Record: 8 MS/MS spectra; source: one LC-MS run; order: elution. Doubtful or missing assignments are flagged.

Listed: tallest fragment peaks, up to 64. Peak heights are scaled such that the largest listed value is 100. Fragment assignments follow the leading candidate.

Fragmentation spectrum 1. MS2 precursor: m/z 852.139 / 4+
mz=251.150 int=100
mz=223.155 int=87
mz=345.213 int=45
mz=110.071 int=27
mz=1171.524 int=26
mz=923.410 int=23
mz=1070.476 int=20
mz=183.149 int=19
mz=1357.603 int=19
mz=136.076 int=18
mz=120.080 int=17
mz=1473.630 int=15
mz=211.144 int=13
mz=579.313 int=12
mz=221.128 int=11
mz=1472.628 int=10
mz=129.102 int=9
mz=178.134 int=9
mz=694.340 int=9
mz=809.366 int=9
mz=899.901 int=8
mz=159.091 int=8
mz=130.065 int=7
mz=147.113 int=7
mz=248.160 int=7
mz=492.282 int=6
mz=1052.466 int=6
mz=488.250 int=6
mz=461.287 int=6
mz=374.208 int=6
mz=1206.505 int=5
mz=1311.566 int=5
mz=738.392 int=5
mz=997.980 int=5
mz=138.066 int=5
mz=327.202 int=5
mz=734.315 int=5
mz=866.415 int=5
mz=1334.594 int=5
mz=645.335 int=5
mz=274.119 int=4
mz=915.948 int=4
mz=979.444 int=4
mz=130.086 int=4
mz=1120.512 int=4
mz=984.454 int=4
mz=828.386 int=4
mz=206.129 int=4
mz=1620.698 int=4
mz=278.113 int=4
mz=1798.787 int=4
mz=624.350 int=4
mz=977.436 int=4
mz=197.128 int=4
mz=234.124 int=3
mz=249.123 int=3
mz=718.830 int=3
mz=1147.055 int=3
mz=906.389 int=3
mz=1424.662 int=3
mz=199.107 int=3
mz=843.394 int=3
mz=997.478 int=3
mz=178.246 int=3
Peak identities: none
Proposed peptide: no peptide assigned

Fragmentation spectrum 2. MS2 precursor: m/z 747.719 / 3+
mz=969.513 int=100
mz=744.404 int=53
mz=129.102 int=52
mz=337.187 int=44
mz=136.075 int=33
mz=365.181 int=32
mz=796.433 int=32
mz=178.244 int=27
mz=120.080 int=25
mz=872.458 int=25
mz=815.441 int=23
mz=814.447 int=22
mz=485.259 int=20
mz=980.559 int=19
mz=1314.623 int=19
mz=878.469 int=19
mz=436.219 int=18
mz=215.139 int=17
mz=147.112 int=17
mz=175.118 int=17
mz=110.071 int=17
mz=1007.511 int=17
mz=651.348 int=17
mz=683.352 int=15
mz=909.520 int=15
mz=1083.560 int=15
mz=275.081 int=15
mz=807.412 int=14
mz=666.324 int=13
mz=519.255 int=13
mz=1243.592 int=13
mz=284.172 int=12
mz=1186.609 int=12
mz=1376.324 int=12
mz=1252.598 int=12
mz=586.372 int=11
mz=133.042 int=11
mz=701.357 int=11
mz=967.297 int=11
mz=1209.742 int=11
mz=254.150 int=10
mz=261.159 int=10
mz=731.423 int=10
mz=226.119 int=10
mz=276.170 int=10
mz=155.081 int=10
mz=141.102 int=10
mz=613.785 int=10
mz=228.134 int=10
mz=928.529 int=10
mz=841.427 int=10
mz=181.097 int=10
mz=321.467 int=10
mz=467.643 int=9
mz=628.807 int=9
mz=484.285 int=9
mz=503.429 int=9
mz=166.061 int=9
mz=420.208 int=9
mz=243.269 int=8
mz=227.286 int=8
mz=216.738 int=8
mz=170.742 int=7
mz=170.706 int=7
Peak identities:
147.112 → y1
284.172 → y2
484.285 → y4
744.404 → y6
815.441 → y7
872.458 → y8
969.513 → y9
485.259 → y9(2+)
1083.560 → y10
1243.592 → y11
1314.623 → y12
226.119 → b2
701.357 → b7
814.447 → b8
129.102 → y1-H2O
613.785 → y11-NH3(2+)
365.181 → b4-NH3
436.219 → b5-NH3
683.352 → b7-H2O
796.433 → b8-H2O
909.520 → b9-H2O
980.559 → b10-H2O
155.081 → int. PG
228.134 → int. GVA
254.150 → int. PGV
261.159 → int. FI
275.081 → int. C(+57.02)N
110.071 → imm(H)
120.080 → imm(F)
133.042 → imm(C(cam))
Proposed peptide: QPGVATFILAC(+57.02)NPGAP(+15.99)FSLHK
Chance of being right: 0.75
Alternative assignments: n/a

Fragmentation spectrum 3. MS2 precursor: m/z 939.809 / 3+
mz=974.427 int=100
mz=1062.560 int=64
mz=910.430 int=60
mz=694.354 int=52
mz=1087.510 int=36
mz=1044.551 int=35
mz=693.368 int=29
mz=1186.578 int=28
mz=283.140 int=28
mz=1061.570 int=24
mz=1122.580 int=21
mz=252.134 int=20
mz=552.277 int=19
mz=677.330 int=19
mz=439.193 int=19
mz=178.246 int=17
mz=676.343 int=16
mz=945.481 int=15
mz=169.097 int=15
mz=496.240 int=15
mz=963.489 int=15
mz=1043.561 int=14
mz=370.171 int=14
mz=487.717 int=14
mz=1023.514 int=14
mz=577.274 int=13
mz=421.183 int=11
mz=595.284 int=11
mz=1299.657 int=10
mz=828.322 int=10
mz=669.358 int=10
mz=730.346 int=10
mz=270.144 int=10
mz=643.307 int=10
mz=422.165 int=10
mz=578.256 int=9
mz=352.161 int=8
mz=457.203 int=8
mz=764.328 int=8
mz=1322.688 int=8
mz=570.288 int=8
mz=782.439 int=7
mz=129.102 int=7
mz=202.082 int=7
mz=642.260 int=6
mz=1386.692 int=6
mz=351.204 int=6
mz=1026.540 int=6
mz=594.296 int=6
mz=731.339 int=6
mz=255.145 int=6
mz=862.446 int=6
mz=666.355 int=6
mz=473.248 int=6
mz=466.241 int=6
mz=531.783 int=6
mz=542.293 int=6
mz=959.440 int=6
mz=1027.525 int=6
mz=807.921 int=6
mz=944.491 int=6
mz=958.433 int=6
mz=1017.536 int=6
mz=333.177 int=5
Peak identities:
333.177 → y3
496.240 → y4
643.307 → y5
730.346 → y6
439.193 → y7(2+)
974.427 → y8
487.717 → y8(2+)
1087.510 → y9
1186.578 → y10
1299.657 → y11
1386.692 → y12
466.241 → b4
595.284 → b5
694.354 → b6
862.446 → b8
963.489 → b9
1062.560 → b10
531.783 → b10(2+)
1044.551 → b20(2+)
129.102 → y1-H2O
910.430 → y8-CH4SO
1023.514 → y9-CH4SO
1122.580 → y10-CH4SO
577.274 → b5-H2O
578.256 → b5-NH3
676.343 → b6-H2O
677.330 → b6-NH3
945.481 → b9-H2O
473.248 → b9-H2O(2+)
807.921 → b16-NH3(2+)
666.355 → a6
169.097 → int. PA
202.082 → int. NS
252.134 → int. PAT-H2O
270.144 → int. PAT
283.140 → int. PAN
370.171 → int. PANS
457.203 → int. PANSS
570.288 → int. PANSSI
642.260 → int. PM(+15.99)SFY
Proposed peptide: QLHSQ(+0.98)VPATVPANSSIVLPM(+15.99)SFYADK
Chance of being right: 0.75
Alternative assignments: Q(+0.98)LHSQVPATVPANSSIVLPM(+15.99)SFYADK, probability 0.20

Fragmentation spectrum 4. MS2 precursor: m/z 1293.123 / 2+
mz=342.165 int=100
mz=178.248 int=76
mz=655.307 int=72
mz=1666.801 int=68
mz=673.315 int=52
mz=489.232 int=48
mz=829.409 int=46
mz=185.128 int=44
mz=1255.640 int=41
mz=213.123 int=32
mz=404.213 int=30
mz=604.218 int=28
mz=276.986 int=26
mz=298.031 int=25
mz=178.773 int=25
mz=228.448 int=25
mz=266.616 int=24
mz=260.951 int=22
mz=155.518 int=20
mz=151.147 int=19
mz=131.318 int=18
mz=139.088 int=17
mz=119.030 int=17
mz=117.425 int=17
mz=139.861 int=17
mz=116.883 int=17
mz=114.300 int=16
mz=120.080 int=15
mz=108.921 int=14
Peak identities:
404.213 → y4
829.409 → y7
1666.801 → y15
213.123 → b2
342.165 → b3
489.232 → b4
673.315 → b6-H2O
185.128 → a2
120.080 → imm(F)
Proposed peptide: (+42.01)-GIEFTTVEPNSNPNTLYYVDAAK
Chance of being right: 0.40
Alternative assignments: n/a

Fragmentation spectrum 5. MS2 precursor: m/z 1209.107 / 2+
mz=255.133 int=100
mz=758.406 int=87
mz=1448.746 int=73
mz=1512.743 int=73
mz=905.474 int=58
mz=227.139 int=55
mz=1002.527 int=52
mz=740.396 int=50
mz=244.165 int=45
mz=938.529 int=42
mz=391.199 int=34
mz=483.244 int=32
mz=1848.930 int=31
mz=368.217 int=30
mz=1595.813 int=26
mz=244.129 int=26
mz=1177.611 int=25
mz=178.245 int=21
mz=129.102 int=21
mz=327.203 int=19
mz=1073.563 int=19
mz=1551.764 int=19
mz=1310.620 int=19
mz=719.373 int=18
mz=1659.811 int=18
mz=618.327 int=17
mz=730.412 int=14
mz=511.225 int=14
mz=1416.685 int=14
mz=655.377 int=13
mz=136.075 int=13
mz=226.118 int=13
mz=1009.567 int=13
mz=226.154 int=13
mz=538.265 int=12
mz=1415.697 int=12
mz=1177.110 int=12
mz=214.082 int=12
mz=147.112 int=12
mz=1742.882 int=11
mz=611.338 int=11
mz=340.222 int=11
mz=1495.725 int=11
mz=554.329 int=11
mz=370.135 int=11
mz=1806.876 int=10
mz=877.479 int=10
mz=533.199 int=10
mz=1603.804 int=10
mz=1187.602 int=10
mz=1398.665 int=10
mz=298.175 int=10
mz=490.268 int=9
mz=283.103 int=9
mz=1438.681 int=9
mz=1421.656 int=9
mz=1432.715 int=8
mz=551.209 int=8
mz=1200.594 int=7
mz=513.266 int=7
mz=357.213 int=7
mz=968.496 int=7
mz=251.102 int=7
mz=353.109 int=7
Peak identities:
147.112 → y1
244.165 → y2
391.199 → y3
490.268 → y4
618.327 → y6
719.373 → y7
1073.563 → y11
1187.602 → y12
1659.811 → y16
1806.876 → y17
255.133 → b2
368.217 → b3
483.244 → b4
611.338 → b5
758.406 → b6
905.474 → b7
1002.527 → b8
1415.697 → b12
1512.743 → b13
129.102 → y1-H2O
226.154 → y2-H2O
327.203 → y3-CH4SO
554.329 → y6-CH4SO
655.377 → y7-CH4SO
938.529 → y10-CH4SO
1009.567 → y11-CH4SO
1448.746 → y15-CH4SO
1595.813 → y16-CH4SO
1742.882 → y17-CH4SO
740.396 → b6-H2O
1398.665 → b12-NH3
1495.725 → b13-NH3
227.139 → a2
340.222 → a3
730.412 → a6
877.479 → a7
1177.110 → prec-CH4SO(2+)
1200.594 → prec-NH3(2+)
244.129 → int. DK
357.213 → int. IDK
511.225 → int. PNNNA
513.266 → int. PSVTGA
538.265 → int. DKFF
1177.611 → prec-CH4SO(2+) isotope
Proposed peptide: (+26.02)-DLIDKFFPNNNAPSVTGAVM(+15.99)PK
Chance of being right: 0.90
Alternative assignments: n/a
Modifications: an acetaldehyde adduct on the N-terminus and oxidation on M20
Residues whose order the peaks leave open: D1-L2, S14-V15, G17-A18

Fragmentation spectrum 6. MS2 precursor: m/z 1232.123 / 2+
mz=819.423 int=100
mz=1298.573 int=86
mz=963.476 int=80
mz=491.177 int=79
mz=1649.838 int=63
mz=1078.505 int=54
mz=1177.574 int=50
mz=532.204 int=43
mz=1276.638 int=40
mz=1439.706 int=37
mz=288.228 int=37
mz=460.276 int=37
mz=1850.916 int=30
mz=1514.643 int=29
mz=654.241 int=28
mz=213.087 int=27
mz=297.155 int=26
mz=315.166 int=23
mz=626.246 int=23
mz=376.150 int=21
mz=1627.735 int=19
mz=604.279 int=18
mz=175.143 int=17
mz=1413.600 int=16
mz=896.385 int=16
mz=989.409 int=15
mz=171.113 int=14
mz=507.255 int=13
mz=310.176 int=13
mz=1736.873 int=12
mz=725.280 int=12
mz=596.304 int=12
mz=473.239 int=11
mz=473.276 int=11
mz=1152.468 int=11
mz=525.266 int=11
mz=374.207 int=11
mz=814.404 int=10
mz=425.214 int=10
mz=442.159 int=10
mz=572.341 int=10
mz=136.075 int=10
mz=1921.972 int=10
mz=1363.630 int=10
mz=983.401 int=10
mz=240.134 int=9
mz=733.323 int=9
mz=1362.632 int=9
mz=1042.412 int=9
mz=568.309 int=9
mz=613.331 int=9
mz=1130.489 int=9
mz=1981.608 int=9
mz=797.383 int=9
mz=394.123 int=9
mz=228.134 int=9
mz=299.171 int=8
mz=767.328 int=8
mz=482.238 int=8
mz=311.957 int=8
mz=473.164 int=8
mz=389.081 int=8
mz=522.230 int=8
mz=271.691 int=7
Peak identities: none
Proposed peptide: unassigned

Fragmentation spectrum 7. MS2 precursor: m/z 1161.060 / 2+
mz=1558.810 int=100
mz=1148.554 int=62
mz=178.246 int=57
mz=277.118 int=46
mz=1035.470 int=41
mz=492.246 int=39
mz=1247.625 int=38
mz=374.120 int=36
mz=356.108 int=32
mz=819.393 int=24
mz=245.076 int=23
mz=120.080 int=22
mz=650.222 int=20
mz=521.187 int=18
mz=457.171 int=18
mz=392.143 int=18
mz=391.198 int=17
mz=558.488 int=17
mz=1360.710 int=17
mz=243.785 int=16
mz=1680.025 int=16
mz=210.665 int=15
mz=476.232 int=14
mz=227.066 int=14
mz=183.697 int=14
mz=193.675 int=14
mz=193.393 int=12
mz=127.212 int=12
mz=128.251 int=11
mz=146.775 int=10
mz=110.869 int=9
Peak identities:
391.198 → y3
492.246 → y4
819.393 → y7
1035.470 → y9
1148.554 → y10
1247.625 → y11
1360.710 → y12
1558.810 → y14
245.076 → b2
374.120 → b3
521.187 → b4
650.222 → b5
227.066 → b2-H2O
356.108 → b3-H2O
277.118 → int. EF
392.143 → int. DEF
120.080 → imm(F)
Proposed peptide: EDEFELPTLVLSENNVTFD(-18.01)K
Chance of being right: 0.85
Alternative assignments: n/a
Modifications: dehydration on D19
Residues whose order the peaks leave open: E1-D2, P7-T8, S12-E13, N14-V16, F18-K20

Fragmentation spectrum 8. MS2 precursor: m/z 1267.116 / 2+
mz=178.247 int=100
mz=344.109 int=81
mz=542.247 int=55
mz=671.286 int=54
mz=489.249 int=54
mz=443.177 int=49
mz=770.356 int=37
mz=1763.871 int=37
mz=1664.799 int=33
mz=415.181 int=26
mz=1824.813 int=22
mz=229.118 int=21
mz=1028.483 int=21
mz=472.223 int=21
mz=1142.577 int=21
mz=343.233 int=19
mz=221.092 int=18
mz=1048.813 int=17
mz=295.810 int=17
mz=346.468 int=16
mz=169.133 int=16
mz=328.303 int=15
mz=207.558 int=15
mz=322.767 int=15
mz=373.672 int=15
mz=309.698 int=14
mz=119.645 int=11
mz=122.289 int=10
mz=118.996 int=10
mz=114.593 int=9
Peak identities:
343.233 → y3
1664.799 → y16
1763.871 → y17
344.109 → b3
443.177 → b4
542.247 → b5
671.286 → b6
770.356 → b7
415.181 → a4
229.118 → int. VE
Proposed peptide: (+42.01)-EGDVVEVVTDTSDGTILSAEMPVK
Chance of being right: 0.40
Alternative assignments: n/a

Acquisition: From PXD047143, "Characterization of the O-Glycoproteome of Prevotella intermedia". The sample was prepared from Prevotella intermedia ATCC 25611 = DSM 20706. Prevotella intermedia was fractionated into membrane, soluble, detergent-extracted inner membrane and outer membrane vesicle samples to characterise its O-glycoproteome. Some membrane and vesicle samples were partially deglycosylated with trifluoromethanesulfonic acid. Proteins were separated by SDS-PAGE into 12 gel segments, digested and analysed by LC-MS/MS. Recorded for this sample: strain: ATCC 25611. Protein cleavage by trypsin. MS/MS acquired on Orbitrap Fusion Lumos.